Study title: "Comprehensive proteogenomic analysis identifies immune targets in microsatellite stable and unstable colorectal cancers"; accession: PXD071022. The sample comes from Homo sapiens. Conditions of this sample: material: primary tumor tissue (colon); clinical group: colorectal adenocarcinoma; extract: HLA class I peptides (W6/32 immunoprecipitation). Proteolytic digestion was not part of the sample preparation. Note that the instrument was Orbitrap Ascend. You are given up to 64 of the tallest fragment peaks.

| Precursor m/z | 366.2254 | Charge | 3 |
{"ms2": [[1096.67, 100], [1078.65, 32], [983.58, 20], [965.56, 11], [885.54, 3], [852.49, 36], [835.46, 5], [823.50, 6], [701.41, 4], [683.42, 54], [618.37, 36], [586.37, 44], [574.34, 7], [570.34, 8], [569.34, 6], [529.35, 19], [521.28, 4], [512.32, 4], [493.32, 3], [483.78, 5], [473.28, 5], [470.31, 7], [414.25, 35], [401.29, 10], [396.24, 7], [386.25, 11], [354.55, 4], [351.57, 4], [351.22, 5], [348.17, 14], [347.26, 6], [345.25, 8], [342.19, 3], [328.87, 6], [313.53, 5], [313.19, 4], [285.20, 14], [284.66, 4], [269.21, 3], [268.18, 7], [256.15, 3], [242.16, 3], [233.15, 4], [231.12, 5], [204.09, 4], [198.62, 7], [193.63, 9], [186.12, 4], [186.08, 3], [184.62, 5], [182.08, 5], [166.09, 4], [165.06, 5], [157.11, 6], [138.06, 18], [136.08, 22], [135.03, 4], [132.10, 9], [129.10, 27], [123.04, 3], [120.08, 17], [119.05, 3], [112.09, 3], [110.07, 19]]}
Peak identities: [(112.09, "immonium R-NH3"), (132.10, "y1"), (198.62, "b3-H2O²⁺"), (256.15, "b4²⁺"), (268.18, "b2-NH3"), (284.66, "b5²⁺"), (285.20, "b2"), (342.19, "int GQR"), (386.25, "a3"), (396.24, "b3-H2O"), (401.29, "y3"), (414.25, "b3"), (512.32, "y4-NH3"), (529.35, "y4"), (569.34, "y5-NH3"), (586.37, "y5"), (683.42, "y6"), (835.46, "b7-NH3"), (852.49, "b7"), (965.56, "b8")]
ID: RKEPGQRLL (0.99)
Mods: none
Error: +2.8 ppm
Cleavages seen: 7 of 8
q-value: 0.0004
Neutral mass: 1095.654 Da